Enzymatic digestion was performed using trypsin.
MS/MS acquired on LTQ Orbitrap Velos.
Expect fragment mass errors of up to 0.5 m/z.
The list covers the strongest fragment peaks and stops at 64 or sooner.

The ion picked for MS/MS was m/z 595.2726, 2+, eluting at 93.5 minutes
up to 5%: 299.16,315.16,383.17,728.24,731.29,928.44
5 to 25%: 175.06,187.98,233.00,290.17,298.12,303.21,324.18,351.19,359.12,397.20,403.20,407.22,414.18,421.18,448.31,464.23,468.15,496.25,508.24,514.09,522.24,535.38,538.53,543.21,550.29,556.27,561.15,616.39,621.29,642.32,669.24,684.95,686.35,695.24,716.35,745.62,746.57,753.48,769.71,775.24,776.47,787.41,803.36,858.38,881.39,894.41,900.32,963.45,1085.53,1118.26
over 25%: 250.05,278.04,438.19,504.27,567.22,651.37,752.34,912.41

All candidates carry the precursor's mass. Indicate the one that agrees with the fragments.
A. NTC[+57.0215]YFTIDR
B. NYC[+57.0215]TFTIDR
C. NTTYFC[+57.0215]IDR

NYC[+57.0215]TFTIDR, labeled B. How many b and y ions does each candidate match? 10 for A, 13 for B and 6 for C.

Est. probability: 0.99
Fragment ions: 175.06 y_1, 250.05 a_2, 278.04 b_2, 290.17 y_2, 403.20 y_3, 421.18 b_3-NH3, 438.19 b_3, 504.27 y_4, 522.24 b_4-NH3, 651.37 y_5, 669.24 b_5-NH3, 686.35 b_5, 752.34 y_6, 753.48 y_6+i, 787.41 b_6, 894.41 y_7-H2O, 900.32 b_7, 912.41 y_7